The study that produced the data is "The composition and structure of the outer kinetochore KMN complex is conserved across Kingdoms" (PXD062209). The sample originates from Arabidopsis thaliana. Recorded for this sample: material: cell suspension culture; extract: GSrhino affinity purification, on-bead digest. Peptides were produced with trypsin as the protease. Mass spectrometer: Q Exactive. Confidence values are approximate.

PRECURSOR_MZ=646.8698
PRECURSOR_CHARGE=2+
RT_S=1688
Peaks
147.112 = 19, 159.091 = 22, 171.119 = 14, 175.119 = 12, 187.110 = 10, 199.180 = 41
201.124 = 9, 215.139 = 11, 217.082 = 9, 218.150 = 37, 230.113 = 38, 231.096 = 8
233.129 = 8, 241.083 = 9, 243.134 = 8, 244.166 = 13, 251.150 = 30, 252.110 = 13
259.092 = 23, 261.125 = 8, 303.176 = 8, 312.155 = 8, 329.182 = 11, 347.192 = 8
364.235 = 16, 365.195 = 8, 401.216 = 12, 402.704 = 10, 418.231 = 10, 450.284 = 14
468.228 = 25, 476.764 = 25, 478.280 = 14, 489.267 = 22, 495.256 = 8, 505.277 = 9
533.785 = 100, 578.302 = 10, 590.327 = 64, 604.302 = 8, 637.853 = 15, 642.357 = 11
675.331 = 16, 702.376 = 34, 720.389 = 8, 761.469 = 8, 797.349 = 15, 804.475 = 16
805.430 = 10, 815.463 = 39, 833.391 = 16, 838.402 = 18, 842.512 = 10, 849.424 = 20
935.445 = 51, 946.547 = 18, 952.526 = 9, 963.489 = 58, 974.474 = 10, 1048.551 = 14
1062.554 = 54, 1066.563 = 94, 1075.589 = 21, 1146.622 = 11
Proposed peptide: IIGGHLNVAAEAK
How sure: confident, 99%
Modified residues: none | Matched intensity: 53% | Cleavages seen: 11 of 12 | Measured neutral mass: 1291.725 Da
Fragment matches: 147.112 y1, 199.180 a2, 201.124 y2-NH3, 218.150 y2, 251.150 internal HL, 252.110 internal GGH, 329.182 y3-H2O, 347.192 y3, 365.195 internal HLN, 418.231 y4, 450.284 a5, 476.764 y9++, 478.280 b5, 489.267 y5, 505.277 y10++, 533.785 y11++, 590.327 y12++, 702.376 y7, 804.475 b8, 815.463 y8, 946.547 b10, 952.526 y9, 1048.551 y11-H2O, 1066.563 y11, 1075.589 b11, 1146.622 b12
Probable second peptide in the scan: TQVGTYLQPER/2 at m/z 646.34, with 175.119 y1, 230.113 b2, 401.216 y3, 642.357 y5, 963.489 y8, 1062.554 y9